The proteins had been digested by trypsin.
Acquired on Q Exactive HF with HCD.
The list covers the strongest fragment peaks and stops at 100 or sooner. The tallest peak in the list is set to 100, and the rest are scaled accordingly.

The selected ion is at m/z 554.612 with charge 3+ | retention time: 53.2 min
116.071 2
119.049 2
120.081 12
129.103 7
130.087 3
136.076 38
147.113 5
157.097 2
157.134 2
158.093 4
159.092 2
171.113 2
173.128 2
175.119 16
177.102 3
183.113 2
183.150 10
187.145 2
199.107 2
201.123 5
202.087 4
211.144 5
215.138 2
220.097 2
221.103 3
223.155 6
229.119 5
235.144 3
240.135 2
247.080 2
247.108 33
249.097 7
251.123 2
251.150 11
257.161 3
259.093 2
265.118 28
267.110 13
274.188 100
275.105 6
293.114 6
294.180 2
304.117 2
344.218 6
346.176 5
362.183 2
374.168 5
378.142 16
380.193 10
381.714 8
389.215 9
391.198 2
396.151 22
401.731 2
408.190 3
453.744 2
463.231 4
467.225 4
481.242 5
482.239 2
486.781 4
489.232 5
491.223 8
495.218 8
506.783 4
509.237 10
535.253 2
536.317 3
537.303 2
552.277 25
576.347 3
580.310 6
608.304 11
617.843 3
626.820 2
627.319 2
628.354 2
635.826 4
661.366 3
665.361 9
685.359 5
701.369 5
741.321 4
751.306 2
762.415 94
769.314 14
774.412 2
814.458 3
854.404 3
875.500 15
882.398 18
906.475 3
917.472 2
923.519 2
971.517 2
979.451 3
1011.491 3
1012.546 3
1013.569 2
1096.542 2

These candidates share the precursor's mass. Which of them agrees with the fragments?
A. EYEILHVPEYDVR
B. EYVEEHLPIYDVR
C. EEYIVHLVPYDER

B, which is EYVEEHLPIYDVR. Matched b and y ions by option: 6 for A, 12 for B and 2 for C.

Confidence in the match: near certain, 99%
Fragment annotation:
m/z 136.08: imm. Y
m/z 158.09: y1-NH3
m/z 175.12: y1
m/z 183.15: internal LP-CO
m/z 201.12: internal VE-CO
m/z 211.14: internal LP
m/z 223.16: internal HL-CO
m/z 229.12: internal VE
m/z 249.10: internal EH-H2O
m/z 251.15: internal HL
m/z 257.16: y2-NH3
m/z 259.09: internal EE
m/z 265.12: a2
m/z 267.11: internal EH
m/z 274.19: y2
m/z 275.11: b2-H2O
m/z 293.11: b2
m/z 362.18: internal EHL-H2O
m/z 374.17: b3-H2O
m/z 378.14: internal EEH-H2O
m/z 380.19: internal EHL
m/z 381.71: y6(2+)
m/z 389.22: y3
m/z 396.15: internal EEH
m/z 489.23: internal PIYD
m/z 495.22: internal VEEH
m/z 506.78: y8(2+)
m/z 509.24: internal EEHL
m/z 535.25: y4-NH3
m/z 552.28: y4
m/z 626.82: y10-H2O(2+)
m/z 627.32: y10-NH3(2+)
m/z 635.83: y10(2+)
m/z 665.36: y5
m/z 685.36: y11(2+)
m/z 762.42: y6
m/z 769.31: b6-H2O
m/z 875.50: y7
m/z 882.40: b7-H2O
m/z 979.45: b8-H2O